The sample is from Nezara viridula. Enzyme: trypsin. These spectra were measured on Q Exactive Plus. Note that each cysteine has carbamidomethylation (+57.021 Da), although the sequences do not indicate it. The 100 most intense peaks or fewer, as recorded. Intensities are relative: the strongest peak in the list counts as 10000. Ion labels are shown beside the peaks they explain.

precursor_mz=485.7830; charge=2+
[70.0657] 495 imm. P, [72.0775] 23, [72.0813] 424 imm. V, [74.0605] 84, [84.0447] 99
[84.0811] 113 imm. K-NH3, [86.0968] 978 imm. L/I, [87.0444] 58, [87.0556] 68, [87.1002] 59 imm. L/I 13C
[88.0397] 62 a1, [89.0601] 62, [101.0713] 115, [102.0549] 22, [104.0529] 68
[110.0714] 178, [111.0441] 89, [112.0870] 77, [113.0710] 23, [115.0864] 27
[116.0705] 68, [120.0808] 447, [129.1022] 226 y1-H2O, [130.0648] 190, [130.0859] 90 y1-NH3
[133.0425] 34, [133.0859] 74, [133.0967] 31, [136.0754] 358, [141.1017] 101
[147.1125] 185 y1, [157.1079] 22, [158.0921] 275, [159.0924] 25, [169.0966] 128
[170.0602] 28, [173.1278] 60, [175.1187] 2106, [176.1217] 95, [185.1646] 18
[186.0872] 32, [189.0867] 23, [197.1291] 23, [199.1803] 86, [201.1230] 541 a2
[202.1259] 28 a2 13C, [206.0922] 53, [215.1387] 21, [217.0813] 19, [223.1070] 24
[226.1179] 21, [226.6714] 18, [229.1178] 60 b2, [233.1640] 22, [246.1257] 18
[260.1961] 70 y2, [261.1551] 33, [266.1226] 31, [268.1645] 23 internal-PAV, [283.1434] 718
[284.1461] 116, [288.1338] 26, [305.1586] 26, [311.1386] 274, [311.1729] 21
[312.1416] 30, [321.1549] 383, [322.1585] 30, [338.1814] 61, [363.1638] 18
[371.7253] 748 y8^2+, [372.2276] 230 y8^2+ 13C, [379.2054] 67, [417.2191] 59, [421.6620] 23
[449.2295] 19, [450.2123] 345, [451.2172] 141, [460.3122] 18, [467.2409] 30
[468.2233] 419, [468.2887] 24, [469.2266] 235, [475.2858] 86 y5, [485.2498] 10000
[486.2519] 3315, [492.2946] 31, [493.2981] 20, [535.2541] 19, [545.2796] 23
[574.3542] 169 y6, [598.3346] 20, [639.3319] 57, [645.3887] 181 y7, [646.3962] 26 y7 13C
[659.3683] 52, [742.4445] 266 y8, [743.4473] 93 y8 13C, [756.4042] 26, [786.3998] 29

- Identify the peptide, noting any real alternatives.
  DIPAVASGIK
P(correct): 99%

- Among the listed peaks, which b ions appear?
  b2.

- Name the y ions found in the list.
  y1, y2, y5, y6, y7 and y8.

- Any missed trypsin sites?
  The peptide contains none.